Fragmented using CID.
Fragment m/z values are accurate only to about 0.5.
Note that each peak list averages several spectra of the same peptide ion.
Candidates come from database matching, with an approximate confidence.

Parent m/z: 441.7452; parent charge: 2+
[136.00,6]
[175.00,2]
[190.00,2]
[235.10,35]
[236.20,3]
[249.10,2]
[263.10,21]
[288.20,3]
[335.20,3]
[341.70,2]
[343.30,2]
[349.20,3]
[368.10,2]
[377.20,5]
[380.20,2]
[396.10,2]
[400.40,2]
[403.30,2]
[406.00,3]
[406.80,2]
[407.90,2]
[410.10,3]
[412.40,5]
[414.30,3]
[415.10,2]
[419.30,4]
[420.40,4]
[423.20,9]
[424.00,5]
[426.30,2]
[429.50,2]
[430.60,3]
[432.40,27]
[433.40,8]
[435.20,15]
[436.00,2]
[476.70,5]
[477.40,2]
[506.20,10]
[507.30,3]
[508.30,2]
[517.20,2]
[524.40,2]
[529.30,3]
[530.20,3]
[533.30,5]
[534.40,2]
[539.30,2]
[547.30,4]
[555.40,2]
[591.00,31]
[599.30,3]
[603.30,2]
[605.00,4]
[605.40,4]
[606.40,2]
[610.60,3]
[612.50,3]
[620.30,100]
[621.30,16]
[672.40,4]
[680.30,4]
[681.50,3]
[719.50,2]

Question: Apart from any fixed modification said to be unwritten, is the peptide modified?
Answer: The answer is no.

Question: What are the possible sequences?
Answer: YVNAFLR, 0.99

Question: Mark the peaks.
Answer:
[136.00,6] [unassigned]
[175.00,2] [unassigned]
[190.00,2] [unassigned]
[235.10,35] [a2]
[236.20,3] [unassigned]
[249.10,2] [unassigned]
[263.10,21] [b2]
[288.20,3] [y2]
[335.20,3] [unassigned]
[341.70,2] [unassigned]
[343.30,2] [unassigned]
[349.20,3] [a3]
[368.10,2] [unassigned]
[377.20,5] [b3]
[380.20,2] [unassigned]
[396.10,2] [unassigned]
[400.40,2] [unassigned]
[403.30,2] [unassigned]
[406.00,3] [unassigned]
[406.80,2] [unassigned]
[407.90,2] [unassigned]
[410.10,3] [unassigned]
[412.40,5] [unassigned]
[414.30,3] [unassigned]
[415.10,2] [unassigned]
[419.30,4] [unassigned]
[420.40,4] [unassigned]
[423.20,9] [unassigned]
[424.00,5] [unassigned]
[426.30,2] [unassigned]
[429.50,2] [unassigned]
[430.60,3] [unassigned]
[432.40,27] [precursor-H2O 2+]
[433.40,8] [unassigned]
[435.20,15] [y3]
[436.00,2] [unassigned]
[476.70,5] [unassigned]
[477.40,2] [unassigned]
[506.20,10] [y4]
[507.30,3] [y4 iso1]
[508.30,2] [unassigned]
[517.20,2] [unassigned]
[524.40,2] [unassigned]
[529.30,3] [unassigned]
[530.20,3] [unassigned]
[533.30,5] [unassigned]
[534.40,2] [unassigned]
[539.30,2] [unassigned]
[547.30,4] [unassigned]
[555.40,2] [unassigned]
[591.00,31] [unassigned]
[599.30,3] [unassigned]
[603.30,2] [y5-NH3]
[605.00,4] [unassigned]
[605.40,4] [unassigned]
[606.40,2] [unassigned]
[610.60,3] [unassigned]
[612.50,3] [unassigned]
[620.30,100] [y5]
[621.30,16] [y5 iso1]
[672.40,4] [unassigned]
[680.30,4] [a6]
[681.50,3] [unassigned]
[719.50,2] [unassigned]